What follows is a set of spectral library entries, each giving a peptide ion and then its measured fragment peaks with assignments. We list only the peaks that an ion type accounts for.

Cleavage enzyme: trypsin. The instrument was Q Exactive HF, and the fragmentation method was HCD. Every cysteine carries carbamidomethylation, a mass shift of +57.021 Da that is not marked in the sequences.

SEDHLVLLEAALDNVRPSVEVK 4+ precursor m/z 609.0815
199.180	22	internal LL-CO
201.087	9	internal EA
215.138	17	internal LE-CO
217.081	10	b_2
227.175	14	internal LL
243.133	20	internal LE
246.181	28	y_2
272.124	8	internal EAA
469.168	10	b_4
514.297	15	y_9^2
554.252	9	a_5
571.812	31	y_10^2
582.249	43	b_5
628.353	56	y_11^2
653.326	9	a_6
658.372	12	y_6
663.871	70	y_12^2
681.318	100	b_6
699.388	87	y_13^2
754.906	19	y_14-H2O^2
763.911	79	y_14^2
776.394	9	b_7-H2O
794.402	100	b_7
814.475	8	y_7
820.449	19	y_15^2
907.478	32	b_8
1027.588	9	y_9
1142.605	16	y_10
Chance of being right: 99%

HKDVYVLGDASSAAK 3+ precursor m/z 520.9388
110.071	11	H immonium
129.102	21	y_1-H2O
130.086	5	y_1-NH3
136.075	28	Y immonium
147.113	7	y_1
171.112	4	internal LG
200.139	3	y_2-H2O
201.123	6	y_2-NH3
218.149	6	y_2
235.144	8	internal VY-CO
263.138	5	internal VY
266.159	3	b_2
289.187	6	y_3
322.163	7	b_5^2
371.698	9	b_6^2
376.219	7	y_4
410.215	3	y_9^2
463.249	11	y_5
480.256	8	b_4
514.265	4	b_9^2
534.289	20	y_6
643.318	18	b_5
649.315	20	y_7
706.334	100	y_8
742.386	29	b_6
819.419	42	y_9
Chance of being right: 99%

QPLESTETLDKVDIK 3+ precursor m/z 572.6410
129.102	61	y_1-H2O
130.086	23	y_1-NH3
147.112	46	y_1
187.144	7	internal TL-CO
208.106	13	b_2-H2O
209.091	34	b_2-NH3
215.137	15	internal TL
226.118	7	b_2
242.186	11	y_2-H2O
243.134	19	internal LE
244.130	5	internal DK
260.196	100	y_2
330.166	5	internal LES
343.198	5	internal DKV
375.223	5	y_3
450.233	7	b_4-H2O
458.224	7	internal DKVD
466.276	10	y_8^2
474.293	7	y_4
566.636	48	precursor-H2O^3
581.318	11	y_10^2
602.384	11	y_5
615.828	11	y_11-H2O^2
624.836	47	y_11^2
638.315	8	b_6-H2O
662.337	9	b_12-H2O^2
671.345	6	b_12^2
680.352	25	y_12-H2O^2
689.356	29	y_12^2
717.408	25	y_6
719.853	82	b_13-H2O^2
745.901	21	y_13^2
767.353	18	b_7-H2O
830.502	15	y_7
868.398	53	b_8-H2O
931.541	21	y_8
981.489	16	b_9-H2O
1060.571	6	y_9
1096.512	18	b_10-H2O
Chance of being right: 99%